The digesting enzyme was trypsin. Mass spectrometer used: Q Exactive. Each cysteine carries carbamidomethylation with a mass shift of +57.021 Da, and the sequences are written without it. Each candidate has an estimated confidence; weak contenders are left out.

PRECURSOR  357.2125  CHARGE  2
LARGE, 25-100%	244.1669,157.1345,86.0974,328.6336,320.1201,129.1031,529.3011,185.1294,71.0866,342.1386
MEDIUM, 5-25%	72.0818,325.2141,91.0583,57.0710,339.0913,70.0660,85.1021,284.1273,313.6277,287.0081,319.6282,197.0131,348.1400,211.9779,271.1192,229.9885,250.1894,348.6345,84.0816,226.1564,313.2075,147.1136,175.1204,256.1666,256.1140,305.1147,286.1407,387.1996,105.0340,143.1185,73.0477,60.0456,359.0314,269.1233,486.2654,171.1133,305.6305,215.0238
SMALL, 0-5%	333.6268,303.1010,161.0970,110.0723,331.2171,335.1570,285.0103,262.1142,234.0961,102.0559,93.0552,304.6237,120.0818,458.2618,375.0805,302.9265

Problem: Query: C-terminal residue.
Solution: Lysine, symbol K.

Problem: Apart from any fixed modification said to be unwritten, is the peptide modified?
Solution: None.

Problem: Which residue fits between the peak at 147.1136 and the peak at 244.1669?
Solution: Delta = 97.0533; match: proline (P) (residue mass 97.0528).

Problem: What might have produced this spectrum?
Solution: ALAVDPK (prob. 85%)

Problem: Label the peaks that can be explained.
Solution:
* 147.1136 = y1
* 244.1669 = y2
* 458.2618 = y4
* 529.3011 = y5
* 185.1294 = b2
* 256.1666 = b3
* 129.1031 = y1-18
* 226.1564 = y2-18
* 157.1345 = a2
* 286.1407 = int AVD
* 70.0660 = immonium P
* 72.0818 = immonium V
* 84.0816 = immonium K-17
* 86.0974 = immonium L/I

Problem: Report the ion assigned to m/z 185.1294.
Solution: You are looking at b2 at m/z 185.1294, which corresponds to the first 2 residues (AL), charge 1+.

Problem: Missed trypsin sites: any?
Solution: None present.

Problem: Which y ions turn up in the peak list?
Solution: y1, y2, y4 and y5.